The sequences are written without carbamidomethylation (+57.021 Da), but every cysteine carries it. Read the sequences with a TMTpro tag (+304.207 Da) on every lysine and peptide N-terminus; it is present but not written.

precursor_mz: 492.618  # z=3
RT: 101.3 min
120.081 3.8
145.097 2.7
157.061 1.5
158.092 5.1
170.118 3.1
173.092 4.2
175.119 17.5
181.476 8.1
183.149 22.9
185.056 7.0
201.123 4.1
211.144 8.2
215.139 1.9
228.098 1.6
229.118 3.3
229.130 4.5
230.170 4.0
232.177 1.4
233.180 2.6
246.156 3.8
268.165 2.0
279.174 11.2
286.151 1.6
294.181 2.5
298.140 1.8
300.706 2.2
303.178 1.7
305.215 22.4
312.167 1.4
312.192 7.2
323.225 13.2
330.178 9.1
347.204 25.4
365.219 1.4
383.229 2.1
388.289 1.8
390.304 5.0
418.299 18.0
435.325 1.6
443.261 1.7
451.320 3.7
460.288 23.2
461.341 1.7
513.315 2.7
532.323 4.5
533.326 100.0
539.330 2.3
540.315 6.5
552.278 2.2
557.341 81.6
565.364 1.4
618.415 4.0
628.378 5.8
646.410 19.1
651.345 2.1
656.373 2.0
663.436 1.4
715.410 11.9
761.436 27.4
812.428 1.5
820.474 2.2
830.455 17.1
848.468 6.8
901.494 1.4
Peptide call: LDIDSAPITAR, probability 99%
Theoretical neutral mass: 1474.8316 Da
Share of listed intensity explained: 86%
Bonds covered: 10 of 10
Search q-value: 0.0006
Protein: Pyruvate kinase PKM (Pkm, P52480)
Position in protein: 33-43
Species: Mus musculus
Fragment annotation:
mz,ion
145.097,internal TA-CO
158.092,y1-NH3
173.092,internal TA
175.119,y1
183.149,internal PI-CO
201.123,internal DI-CO
211.144,internal PI
215.139,internal IT
229.118,internal DI
229.130,y2-NH3
246.156,y2
279.174,y5 2+
294.181,internal PIT-H2O
305.215,intact tag
312.192,internal PIT
330.178,y3-NH3
347.204,y3
383.229,internal APIT
390.304,a1
418.299,b1
443.261,y4-NH3
460.288,y4
533.326,b2
539.330,y5-H2O
540.315,y5-NH3
557.341,y5
618.415,a3
628.378,y6
646.410,b3
715.410,y7
761.436,b4
812.428,y8-H2O
820.474,a5
830.455,b5-H2O
848.468,b5
901.494,b6-H2O

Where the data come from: The study's record names Homo sapiens and Mus musculus. For digestion, trypsin was used. Instrument: Orbitrap Eclipse; fragmentation: HCD.